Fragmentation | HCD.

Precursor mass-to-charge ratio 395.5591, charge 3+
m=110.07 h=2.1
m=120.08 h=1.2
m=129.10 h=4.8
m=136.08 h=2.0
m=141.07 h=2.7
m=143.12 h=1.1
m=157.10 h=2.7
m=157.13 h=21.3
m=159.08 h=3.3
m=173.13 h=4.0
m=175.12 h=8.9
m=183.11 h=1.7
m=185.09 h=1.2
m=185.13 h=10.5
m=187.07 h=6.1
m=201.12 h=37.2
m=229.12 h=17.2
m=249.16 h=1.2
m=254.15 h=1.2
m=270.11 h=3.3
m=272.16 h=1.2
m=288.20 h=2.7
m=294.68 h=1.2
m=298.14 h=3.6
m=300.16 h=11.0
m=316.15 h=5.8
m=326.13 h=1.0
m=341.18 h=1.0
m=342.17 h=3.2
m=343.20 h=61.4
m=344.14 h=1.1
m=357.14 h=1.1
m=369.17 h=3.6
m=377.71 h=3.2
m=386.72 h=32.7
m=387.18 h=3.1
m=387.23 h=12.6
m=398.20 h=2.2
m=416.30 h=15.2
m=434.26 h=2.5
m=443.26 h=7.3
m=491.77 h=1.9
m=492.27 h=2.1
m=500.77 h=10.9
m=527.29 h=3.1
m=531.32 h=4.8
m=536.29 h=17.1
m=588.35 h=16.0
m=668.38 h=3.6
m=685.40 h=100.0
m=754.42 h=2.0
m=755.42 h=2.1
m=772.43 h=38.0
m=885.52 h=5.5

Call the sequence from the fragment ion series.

A neutral mass of 1183.655 Da follows from the precursor at m/z 395.5591 with charge 3+.

Here is the y series, read from the C-terminus and starting from water plus a proton (19.018):
y1 175.12: +156.10 = R
y2 288.20: +113.08 = L/I
y3 416.30: +128.10 = K
y4 531.32: +115.02 = D
y5 588.35: +57.03 = G
y6 685.40: +97.05 = P
y7 772.43: +87.03 = S
y8 885.52: +113.09 = L/I
Interval from the last y ion to the full peptide (MH+): 299.14 = residues left unassigned

b series read N-terminus first; origin at a proton (1.007):
b2 185.13: +184.12 = possibly A + L/I (order not shown)
b3 300.16: +115.03 = D

These steps get as far as [184.12]DLSPGDKLR, leaving the gaps open. I and L are not distinguished.

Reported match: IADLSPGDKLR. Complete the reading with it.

184.12 Da is IA, whose residues add up to 184.121.
Total: 1183.656 Da calculated, 1183.655 Da from the precursor.

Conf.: firm
Labelled peaks:
| m/z | ion |
|---|---|
| 685.40 | y6 |
| 343.20 | y6²⁺ |
| 772.43 | y7 |
| 201.12 | int LS |
| 386.72 | y7²⁺ |
| 157.13 | a2 |
| 229.12 | int DL |
| 536.29 | y10²⁺ |
| 588.35 | y5 |
| 416.30 | y3 |
| 300.16 | b3 |
| 500.77 | y9²⁺ |
| 185.13 | b2 |
| 175.12 | y1 |
| 443.26 | y8²⁺ |
| 187.07 | int AD |
| 316.15 | int DLS |
| 885.52 | y8 |
| 531.32 | y4 |
| 173.13 | int LS-CO |
| 668.38 | y6-NH3 |
| 298.14 | int DLS-H2O |
| 270.11 | int PGD |
| 159.08 | int AD-CO |
| 377.71 | y7-H2O²⁺ |
| 527.29 | y10-H2O²⁺ |
| 288.20 | y2 |
| 157.10 | int SP-CO |
| 434.26 | y8-H2O²⁺ |
| 398.20 | int PGDK |
| 492.27 | y9-H2O²⁺ isotope |
| 754.42 | y7-H2O |
| 491.77 | y9-H2O²⁺ |
| 183.11 | int LS-H2O |
| 185.09 | int SP |
| 294.68 | y5²⁺ |
| 272.16 | a3 |
| 357.14 | int SPGD |